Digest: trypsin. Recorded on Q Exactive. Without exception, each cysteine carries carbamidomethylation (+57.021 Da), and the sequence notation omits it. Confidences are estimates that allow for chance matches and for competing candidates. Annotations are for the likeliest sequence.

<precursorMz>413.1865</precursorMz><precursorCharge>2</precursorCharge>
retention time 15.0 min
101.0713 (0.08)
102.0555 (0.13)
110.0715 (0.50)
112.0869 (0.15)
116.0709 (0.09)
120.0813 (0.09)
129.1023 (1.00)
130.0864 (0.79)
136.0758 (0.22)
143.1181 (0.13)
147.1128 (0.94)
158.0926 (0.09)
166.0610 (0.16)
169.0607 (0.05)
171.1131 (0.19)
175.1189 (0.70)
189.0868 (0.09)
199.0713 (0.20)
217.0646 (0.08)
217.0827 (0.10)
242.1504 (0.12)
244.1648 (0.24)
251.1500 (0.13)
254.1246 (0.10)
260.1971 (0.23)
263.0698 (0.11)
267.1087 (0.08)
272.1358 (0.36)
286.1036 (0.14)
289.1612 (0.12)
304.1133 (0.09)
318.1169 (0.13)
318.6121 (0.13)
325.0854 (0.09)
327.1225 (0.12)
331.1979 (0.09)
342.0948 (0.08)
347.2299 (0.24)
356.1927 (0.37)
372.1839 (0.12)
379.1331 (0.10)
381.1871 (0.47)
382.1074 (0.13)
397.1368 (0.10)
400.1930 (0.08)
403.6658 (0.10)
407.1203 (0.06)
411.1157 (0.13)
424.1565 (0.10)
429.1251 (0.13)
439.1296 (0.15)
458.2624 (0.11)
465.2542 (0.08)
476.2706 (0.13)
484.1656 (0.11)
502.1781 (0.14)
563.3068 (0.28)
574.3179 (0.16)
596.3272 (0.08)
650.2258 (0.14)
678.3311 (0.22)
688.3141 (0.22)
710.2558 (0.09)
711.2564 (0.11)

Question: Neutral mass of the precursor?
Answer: Evaluating 2 × (m/z − 1.00728) gives 824.358 Da.

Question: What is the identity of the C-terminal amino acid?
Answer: Residue: lysine (K).

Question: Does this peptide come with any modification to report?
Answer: Yes, record oxidation on M1.

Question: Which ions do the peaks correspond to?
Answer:
mz,ion
147.1128,y1 +K
260.1971,y2 +L
347.2299,y3 +S
476.2706,y4 +E
563.3068,y5 +S
678.3311,y6 +D
263.0698,b2 +M[Oxidation]D
129.1023,y1-H2O
130.0864,y1-NH3
458.2624,y4-H2O
199.0713,b2-CH4SO
286.1036,b3-CH4SO
502.1781,b5-CH4SO
381.1871,prec-CH4SO 2+
304.1133,internal-SES
102.0555,imm E

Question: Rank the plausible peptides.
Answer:
- M[Oxidation]DSESLK, near certain